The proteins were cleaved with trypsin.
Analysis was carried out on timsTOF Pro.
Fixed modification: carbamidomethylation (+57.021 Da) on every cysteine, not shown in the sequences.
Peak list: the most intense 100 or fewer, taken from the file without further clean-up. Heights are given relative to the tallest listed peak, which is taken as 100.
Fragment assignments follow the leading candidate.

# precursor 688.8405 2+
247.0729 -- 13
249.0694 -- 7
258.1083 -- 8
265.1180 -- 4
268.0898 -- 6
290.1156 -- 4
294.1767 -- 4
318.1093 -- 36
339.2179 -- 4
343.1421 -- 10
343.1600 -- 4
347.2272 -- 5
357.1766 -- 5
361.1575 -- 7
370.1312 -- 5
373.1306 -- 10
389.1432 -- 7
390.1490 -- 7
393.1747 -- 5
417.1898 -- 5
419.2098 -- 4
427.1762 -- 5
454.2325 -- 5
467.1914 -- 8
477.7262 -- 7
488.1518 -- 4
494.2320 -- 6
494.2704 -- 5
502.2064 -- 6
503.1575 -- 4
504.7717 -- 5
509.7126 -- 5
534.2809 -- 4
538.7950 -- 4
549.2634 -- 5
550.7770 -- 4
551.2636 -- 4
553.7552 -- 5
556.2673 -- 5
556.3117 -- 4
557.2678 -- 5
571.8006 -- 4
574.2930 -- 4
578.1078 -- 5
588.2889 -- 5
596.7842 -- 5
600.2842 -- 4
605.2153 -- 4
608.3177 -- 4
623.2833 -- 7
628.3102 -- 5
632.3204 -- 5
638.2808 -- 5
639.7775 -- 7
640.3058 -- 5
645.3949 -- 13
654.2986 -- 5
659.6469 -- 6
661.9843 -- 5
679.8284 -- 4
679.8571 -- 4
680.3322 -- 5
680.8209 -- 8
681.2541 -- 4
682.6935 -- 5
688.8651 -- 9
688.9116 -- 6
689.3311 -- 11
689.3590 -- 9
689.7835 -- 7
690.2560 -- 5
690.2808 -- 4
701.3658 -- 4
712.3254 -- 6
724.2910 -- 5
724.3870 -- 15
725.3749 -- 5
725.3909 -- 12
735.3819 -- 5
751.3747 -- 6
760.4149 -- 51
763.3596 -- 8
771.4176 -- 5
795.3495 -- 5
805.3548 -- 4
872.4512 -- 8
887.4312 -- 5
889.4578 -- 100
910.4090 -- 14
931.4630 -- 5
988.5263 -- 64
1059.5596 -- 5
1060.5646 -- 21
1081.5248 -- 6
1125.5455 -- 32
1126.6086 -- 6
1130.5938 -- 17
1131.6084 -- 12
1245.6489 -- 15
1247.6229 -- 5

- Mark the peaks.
  - b2, 247.0729
- internal DAA, 258.1083
- a3, 290.1156
- b3, 318.1093
- internal DLN, 343.1600
- y3, 347.2272
- internal DAAV, 357.1766
- b4, 389.1432
- y6, 645.3949
- precursor-H2O 2+, 679.8284
- precursor-H2O 2+ isotope, 680.3322
- y7, 760.4149
- y8, 889.4578
- y9, 988.5263
- y10, 1059.5596
- y11, 1130.5938

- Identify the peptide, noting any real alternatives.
  1. MDAAVEDLNASLK	0.99

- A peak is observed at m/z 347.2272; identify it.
  The peak at m/z 347.2272 comes from y3, that is, the last 3 residues (SLK), charge 1+.